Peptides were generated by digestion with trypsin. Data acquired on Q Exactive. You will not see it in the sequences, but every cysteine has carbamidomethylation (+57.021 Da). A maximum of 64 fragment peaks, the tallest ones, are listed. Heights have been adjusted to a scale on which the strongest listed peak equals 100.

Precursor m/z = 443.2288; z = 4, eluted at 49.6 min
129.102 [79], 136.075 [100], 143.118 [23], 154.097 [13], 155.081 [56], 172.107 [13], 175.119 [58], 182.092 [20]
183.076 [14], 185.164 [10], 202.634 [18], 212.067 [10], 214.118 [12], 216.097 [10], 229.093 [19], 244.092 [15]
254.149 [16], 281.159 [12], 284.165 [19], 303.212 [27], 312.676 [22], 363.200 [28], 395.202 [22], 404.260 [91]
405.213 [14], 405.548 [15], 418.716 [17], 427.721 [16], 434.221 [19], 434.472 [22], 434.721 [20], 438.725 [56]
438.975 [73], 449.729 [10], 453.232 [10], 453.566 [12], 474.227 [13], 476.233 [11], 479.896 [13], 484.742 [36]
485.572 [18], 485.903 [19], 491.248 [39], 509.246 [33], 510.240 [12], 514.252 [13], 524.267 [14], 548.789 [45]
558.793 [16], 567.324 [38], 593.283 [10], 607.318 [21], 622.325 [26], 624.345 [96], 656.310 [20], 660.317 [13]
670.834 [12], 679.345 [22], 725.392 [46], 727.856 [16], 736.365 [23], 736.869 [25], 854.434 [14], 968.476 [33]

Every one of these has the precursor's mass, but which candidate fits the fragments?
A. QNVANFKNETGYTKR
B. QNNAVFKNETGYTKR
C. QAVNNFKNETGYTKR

C
Count of matched b and y ions: 18 for A, 16 for B and 21 for C.

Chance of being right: 99%
Fragment ions: 136.075 is immonium Y, 172.107 is a2, 175.119 is y1, 182.092 is b2-H2O, 183.076 is b2-NH3, 202.634 is y3^2+, 214.118 is VN internal, 216.097 is NE-CO internal, 229.093 is NN internal, 244.092 is NE internal, 281.159 is b3-H2O, 284.165 is y4^2+, 303.212 is y2, 312.676 is y5^2+, 363.200 is y6^2+, 395.202 is b4-H2O, 404.260 is y3, 418.716 is y7-H2O^2+, 427.721 is y7^2+, 438.725 is p-H2O^4+, 438.975 is p-NH3^4+, 449.729 is b8-H2O^2+, 453.232 is y11^3+, 453.566 is y11^3+ isotope, 476.233 is y8-NH3^2+, 484.742 is y8^2+, 491.248 is y12^3+, 509.246 is b5-H2O, 514.252 is b9-H2O^2+, 524.267 is y13^3+, 548.789 is y9^2+, 567.324 is y4, 593.283 is b11-H2O^2+, 607.318 is y5-NH3, 622.325 is y10^2+, 624.345 is y5, 656.310 is b6-H2O, 670.834 is y11-NH3^2+, 679.345 is y11^2+, 725.392 is y6, 727.856 is y12-NH3^2+, 736.365 is y12^2+, 736.869 is y12^2+ isotope, 854.434 is y7, 968.476 is y8